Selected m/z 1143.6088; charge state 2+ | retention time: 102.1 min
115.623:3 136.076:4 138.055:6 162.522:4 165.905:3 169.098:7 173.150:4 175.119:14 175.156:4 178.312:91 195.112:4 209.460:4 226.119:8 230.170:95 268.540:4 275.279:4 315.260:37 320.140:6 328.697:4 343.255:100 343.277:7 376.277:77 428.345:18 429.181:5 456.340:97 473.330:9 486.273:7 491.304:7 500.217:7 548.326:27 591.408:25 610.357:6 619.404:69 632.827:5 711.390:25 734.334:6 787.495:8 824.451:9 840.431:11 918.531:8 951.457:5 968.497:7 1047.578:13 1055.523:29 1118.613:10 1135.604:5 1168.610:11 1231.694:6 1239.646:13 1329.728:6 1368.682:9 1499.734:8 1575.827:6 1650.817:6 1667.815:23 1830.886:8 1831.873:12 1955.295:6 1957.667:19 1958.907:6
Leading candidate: [TMT6plex]-LIYPAMEALSQEYGDK[TMT6plex] [almost certain]
Formula: C98[13C]8H166N20[15N]2O31S
Precursor mass error: +0.5 ppm
Intensity explained: 74%
Bond coverage: 14 of 15
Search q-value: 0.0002
Observed mass: 2285.203 Da
Fragment assignments:
- b1, 343.255
- b2, 456.340
- tag ion, 230.170
- y1, 376.277
- b3, 619.404
- a1, 315.260
- y7, 1055.523
- y3, 548.326
- a3, 591.408
- y4, 711.390
- y13, 1667.815
- a2, 428.345
- y9, 1239.646
- b7, 1047.578
- y5, 840.431
- y8, 1168.610
- b8, 1118.613
- y10, 1368.682
- b5, 787.495
- y11, 1499.734
- b6, 918.531
- y14, 1830.886
- int(PA), 169.098
- y6, 968.497
- int(PAMEA), 500.217
- y2, 491.304
- b9, 1231.694
- b12, 1575.827
- y6-NH3, 951.457
- int(PAME), 429.181
- immonium Y, 136.076

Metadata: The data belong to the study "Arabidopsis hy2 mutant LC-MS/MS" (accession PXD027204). organism=Arabidopsis thaliana. The study asks how the phytochromobilin synthase gene HY2 takes part in the salt stress response of Arabidopsis. Seedlings of wild type (Col-4) and the hy2 mutant were treated with 200 mM NaCl or water (mock) for 5 h. Proteins were compared by TMT6-labelled quantitative proteomics with peptide pre-fractionation. Conditions of this sample: strain: Col-4; material: seedlings; genotype: wild type; medium: half-strength Murashige and Skoog, 1% sucrose, agar; fraction: 5. Cleaved with trypsin. Peptides were fragmented with HCD and the spectra were recorded on Orbitrap Fusion Lumos.